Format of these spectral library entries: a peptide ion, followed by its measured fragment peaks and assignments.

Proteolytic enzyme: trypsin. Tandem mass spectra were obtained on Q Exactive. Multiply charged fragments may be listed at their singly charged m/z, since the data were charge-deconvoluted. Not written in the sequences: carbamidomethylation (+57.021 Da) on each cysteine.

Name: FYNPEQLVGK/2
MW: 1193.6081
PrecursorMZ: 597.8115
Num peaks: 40
110.0713 8
120.0806 100 F immonium
129.1020 13 y1-H2O
130.0856 6 y1-NH3
136.0753 90 Y immonium
143.1173 5
147.1126 6 y1
157.1335 8
171.1126 7
173.1282 13
175.1186 10
183.1124 14
185.0915 4
186.1229 4 y2-H2O
199.1803 4
201.1224 11
204.1337 16 y2
226.1540 4
227.1015 6 internal PE
244.1645 5
254.1494 22
272.1591 15
274.1863 7
278.1130 9 internal YN
283.1430 84 a2
303.2015 7 y3
311.1382 16 b2
355.1617 25 internal PEQ
416.2872 5 y4
468.2466 12 internal PEQL
582.2869 4
695.3337 28
698.4183 4
770.4363 54 y7
808.4180 16
884.4875 10 y8
921.4946 4
992.5317 5
993.5262 5
1079.5526 10
Reliability: confident